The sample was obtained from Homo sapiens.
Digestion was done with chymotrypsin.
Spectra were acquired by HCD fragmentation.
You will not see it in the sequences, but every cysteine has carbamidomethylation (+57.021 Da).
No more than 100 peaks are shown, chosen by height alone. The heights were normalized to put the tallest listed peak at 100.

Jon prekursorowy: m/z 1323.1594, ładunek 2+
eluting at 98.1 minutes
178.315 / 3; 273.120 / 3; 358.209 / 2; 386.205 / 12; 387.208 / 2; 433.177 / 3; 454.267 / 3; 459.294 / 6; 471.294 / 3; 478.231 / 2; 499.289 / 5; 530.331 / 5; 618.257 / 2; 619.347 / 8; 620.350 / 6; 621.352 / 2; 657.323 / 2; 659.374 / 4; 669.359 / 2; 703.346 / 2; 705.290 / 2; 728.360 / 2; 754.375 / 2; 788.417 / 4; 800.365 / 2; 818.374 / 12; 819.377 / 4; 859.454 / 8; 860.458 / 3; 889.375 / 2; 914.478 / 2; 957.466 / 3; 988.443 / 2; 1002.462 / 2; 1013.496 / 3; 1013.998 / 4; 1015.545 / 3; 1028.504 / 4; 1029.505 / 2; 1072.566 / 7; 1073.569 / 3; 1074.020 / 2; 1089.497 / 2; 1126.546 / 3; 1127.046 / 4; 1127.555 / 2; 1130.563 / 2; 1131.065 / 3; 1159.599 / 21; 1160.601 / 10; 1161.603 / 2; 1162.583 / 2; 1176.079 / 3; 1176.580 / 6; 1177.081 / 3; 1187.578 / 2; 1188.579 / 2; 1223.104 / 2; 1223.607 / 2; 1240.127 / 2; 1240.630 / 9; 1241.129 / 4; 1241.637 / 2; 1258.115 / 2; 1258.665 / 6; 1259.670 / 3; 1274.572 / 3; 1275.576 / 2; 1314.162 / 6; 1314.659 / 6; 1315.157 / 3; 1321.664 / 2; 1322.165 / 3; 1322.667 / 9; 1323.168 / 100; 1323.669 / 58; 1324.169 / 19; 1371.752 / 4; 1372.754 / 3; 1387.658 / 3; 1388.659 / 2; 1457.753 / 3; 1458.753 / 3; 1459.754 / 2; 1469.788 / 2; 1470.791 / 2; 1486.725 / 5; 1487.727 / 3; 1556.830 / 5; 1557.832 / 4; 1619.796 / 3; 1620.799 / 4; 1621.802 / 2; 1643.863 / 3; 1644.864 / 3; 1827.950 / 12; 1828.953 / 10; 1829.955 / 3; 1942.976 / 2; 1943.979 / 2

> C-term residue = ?
Leucine or isoleucine, L/I.

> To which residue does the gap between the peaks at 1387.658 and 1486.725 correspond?
The gap equals 99.067 and corresponds to valine (V), which has a residue mass of 99.068.

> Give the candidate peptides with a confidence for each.
ISGQIGM(+15.99)DPSSGQLVSGGVAEEAKQAL 0.99

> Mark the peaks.
- SGQ internal, 273.120
- a4, 358.209
- b4, 386.205
- b4 13C, 387.208
- IGM(+15.99)D internal, 433.177
- y4, 459.294
- a5, 471.294
- b5, 499.289
- y5, 530.331
- y6, 659.374
- b7, 703.346
- b8-CH4SO, 754.375
- y7, 788.417
- b8-H2O, 800.365
- b8, 818.374
- b8 13C, 819.377
- y8, 859.454
- y8 13C, 860.458
- y19^2+, 914.478
- b10, 1002.462
- y10, 1015.545
- y11, 1072.566
- y11 13C, 1073.569
- y22^2+, 1074.020
- b11, 1089.497
- y23^2+, 1130.563
- y23^2+ 13C, 1131.065
- y12, 1159.599
- y12 13C, 1160.601
- y12 13C2, 1161.603
- y25^2+, 1223.104
- y25^2+ 13C, 1223.607
- y26-NH3^2+, 1258.115
- y13, 1258.665
- y13 13C, 1259.670
- b13, 1274.572
- b13 13C, 1275.576
- precursor-H2O^2+, 1314.162
- precursor-H2O^2+ 13C, 1314.659
- precursor-H2O^2+ 13C2, 1315.157
- precursor^2+, 1323.168
- precursor^2+ 13C, 1323.669
- precursor^2+ 13C2, 1324.169
- y14, 1371.752
- y14 13C, 1372.754
- b14, 1387.658
- b14 13C, 1388.659
- b15, 1486.725
- b15 13C, 1487.727
- y16, 1556.830
- y16 13C, 1557.832
- y17, 1643.863
- y17 13C, 1644.864
- y19, 1827.950
- y19 13C, 1828.953
- y19 13C2, 1829.955
- y20, 1942.976
- y20 13C, 1943.979

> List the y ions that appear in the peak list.
y4, y5, y6, y7, y8, y10, y11, y12, y13, y14, y16, y17, y19, y20, y22, y23 and y25.